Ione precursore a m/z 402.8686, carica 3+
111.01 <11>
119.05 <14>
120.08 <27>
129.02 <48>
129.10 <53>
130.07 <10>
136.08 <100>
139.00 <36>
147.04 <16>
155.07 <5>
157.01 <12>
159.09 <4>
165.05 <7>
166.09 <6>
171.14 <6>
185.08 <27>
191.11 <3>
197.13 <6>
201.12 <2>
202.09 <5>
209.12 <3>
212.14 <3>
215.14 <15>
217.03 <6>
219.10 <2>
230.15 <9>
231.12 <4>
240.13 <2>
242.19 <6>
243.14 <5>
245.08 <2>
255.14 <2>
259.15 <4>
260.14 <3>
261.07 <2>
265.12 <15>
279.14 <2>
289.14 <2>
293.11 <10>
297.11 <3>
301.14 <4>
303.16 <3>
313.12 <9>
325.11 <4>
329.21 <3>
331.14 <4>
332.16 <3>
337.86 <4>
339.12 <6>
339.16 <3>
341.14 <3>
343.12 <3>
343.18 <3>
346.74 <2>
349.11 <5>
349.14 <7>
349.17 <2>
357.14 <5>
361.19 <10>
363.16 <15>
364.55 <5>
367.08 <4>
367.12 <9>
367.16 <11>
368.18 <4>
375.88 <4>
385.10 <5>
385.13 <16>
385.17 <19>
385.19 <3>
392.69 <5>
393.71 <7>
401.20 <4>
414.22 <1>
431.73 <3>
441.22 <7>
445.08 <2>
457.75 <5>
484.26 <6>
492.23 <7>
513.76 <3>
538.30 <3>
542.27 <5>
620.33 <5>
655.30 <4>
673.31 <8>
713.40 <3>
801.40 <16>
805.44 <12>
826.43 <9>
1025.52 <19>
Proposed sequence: YEIKMTKMY
Assignment confidence: 99%
Other possibilities: -
Modified residues: none; Share of listed intensity explained: 28%; Bonds covered: 7 of 8; Organism: Homo sapiens; Precursor neutral mass: 1205.584 Da; Stretches of unproven order: Y1-E2
Ions assigned: 313.12 = y2, 441.22 = y3, 542.27 = y4, 673.31 = y5, 801.40 = y6, 401.20 = y6++, 457.75 = y7++, 293.11 = b2, 1025.52 = b8, 655.30 = y5-H2O, 392.69 = y6-NH3++, 265.12 = a2, 343.18 = int(KMT-H2O), 361.19 = int(KMT), 492.23 = int(MTKM), 136.08 = imm(Y)

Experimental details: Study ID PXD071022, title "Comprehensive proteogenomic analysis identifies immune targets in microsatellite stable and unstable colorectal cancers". The sample under study is from Homo sapiens. Sample preparation did not include digestion with a protease. The instrument used was Orbitrap Ascend.